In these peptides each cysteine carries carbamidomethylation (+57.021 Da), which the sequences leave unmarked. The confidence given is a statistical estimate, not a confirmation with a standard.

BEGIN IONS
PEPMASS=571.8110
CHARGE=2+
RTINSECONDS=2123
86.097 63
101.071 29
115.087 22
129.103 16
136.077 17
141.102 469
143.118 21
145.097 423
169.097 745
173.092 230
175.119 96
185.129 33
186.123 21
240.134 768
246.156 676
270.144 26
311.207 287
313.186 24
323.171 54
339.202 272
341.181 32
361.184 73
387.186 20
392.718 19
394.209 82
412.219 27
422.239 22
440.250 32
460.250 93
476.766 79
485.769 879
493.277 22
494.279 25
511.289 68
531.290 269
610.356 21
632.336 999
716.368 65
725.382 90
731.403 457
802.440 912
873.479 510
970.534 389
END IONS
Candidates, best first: {"TAPAAVTAVDAR": "near certain"}
Modified residues: none | Share of listed intensity explained: 92% | Bond coverage: 10 of 11 | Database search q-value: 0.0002 | From protein: Sulfate adenylyltransferase subunit 1 (cysN, A0A3G8M5G0) | Location: 358-369 | Measured neutral mass: 1141.607 Da
Peak identities: internal AP-CO at 141.102; a2 at 145.097; internal AP at 169.097; b2 at 173.092; y1 at 175.119; internal APA at 240.134; y2 at 246.156; b3 at 270.144; a4 at 313.186; b4-H2O at 323.171; internal PAAV at 339.202; b4 at 341.181; y3 at 361.184; internal TAVD at 387.186; y8-H2O(2+) at 392.718; b5-H2O at 394.209; b5 at 412.219; internal PAAVT at 440.250; y4 at 460.250; y10-H2O(2+) at 476.766; y10(2+) at 485.769; b6-H2O at 493.277; b6 at 511.289; y5 at 531.290; y6 at 632.336; y7 at 731.403; y8 at 802.440; y9 at 873.479; y10 at 970.534

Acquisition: The biological material was derived from Methylocystis hydrogenophila. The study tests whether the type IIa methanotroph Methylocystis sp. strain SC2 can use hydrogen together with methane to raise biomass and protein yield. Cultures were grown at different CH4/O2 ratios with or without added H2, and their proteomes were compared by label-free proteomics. Conditions of this sample: strain: SC2; material: cells. Peptides were generated by digestion with trypsin. Acquired on Q Exactive.